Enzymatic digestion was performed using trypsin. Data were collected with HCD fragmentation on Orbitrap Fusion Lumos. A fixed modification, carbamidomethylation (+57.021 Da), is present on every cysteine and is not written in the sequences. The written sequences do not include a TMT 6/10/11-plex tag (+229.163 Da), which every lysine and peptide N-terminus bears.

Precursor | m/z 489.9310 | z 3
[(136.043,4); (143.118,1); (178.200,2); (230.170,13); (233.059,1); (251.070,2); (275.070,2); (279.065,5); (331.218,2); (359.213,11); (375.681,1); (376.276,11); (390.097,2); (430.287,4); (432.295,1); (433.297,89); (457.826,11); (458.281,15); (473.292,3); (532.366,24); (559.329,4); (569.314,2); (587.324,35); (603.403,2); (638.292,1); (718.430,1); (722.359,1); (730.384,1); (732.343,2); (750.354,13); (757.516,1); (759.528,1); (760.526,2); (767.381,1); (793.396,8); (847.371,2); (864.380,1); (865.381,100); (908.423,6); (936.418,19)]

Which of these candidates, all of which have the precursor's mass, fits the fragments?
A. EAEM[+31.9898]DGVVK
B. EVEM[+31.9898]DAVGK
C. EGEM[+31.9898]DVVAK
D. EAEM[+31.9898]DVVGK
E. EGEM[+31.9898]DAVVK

Option B.

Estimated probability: 90%
Explained peaks: b5 865.381; y2 433.297; b3 587.324; y3 532.366; b6 936.418; b2 458.281; b4 750.354; whole tag 230.170; b1 359.213; y1 376.276; a6 908.423; internal M[+31.9898]D 279.065; a2 430.287; a3 559.329; b4-18 732.343; internal M[+31.9898]D-28 251.070; a1 331.218; b5-18 847.371; y4 603.403; b3-18 569.314; y5 718.430; a4 722.359